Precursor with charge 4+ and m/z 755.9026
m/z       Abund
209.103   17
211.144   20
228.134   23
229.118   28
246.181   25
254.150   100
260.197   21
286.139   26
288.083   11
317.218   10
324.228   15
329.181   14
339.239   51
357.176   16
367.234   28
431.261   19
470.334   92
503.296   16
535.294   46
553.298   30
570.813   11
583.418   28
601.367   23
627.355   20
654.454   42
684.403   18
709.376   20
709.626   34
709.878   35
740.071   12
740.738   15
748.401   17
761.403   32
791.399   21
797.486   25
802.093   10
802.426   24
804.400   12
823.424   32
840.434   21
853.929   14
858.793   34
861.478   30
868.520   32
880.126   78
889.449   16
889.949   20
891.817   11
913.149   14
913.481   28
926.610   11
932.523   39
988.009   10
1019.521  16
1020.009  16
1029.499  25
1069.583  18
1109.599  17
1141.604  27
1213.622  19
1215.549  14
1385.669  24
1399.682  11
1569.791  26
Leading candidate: SVPVGLGEPVFDRLDADIAHALM(ox)GINAVK
Est. probability: 0.99
Not ruled out: nothing close
Modifications: oxidation on M23
Precursor error: +0.4 ppm
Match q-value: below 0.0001
Source protein: Chorismate synthase (aroC, B6EII3)
Location: 213-241
Species: Aliivibrio salmonicida
Measured neutral mass: 3019.581 Da
Residues the ladder does not order: S1-V2, G5-L6, G7-E8, P9-D17, G24-I25, V28-K29
Annotation: int(GLG) at 228.134; y2 at 246.181; int(PVG) at 254.150; y3 at 317.218; int(GLGE) at 357.176; int(PVGL) at 367.234; y4 at 431.261; y10-CH4SO^2 at 503.296; y10^2 at 535.294; int(PVGLGE) at 553.298; y11^2 at 570.813; y6 at 601.367; y12^2 at 627.355; y7-CH4SO at 684.403; y27^4 at 709.376; y27^4 isotope at 709.626; y27^4 2nd isotope at 709.878; y7 at 748.401; y21^3 at 761.403; y8-CH4SO at 797.486; y23^3 at 823.424; y8 at 861.478; y9-CH4SO at 868.520; y25^3 at 880.126; y26^3 at 913.149; y26^3 isotope at 913.481; y9 at 932.523; y10 at 1069.583; y21-CH4SO^2 at 1109.599; y21^2 at 1141.604

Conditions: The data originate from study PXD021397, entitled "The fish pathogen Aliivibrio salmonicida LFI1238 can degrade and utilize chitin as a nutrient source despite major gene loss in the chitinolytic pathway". Sample species: Aliivibrio salmonicida LFI1238. The sample: strain: LFI1238; medium: minimal medium with 1% beta-chitin as sole carbon source; time: mid-exponential phase. Digest: trypsin. MS instrument: Q Exactive | fragmentation: HCD.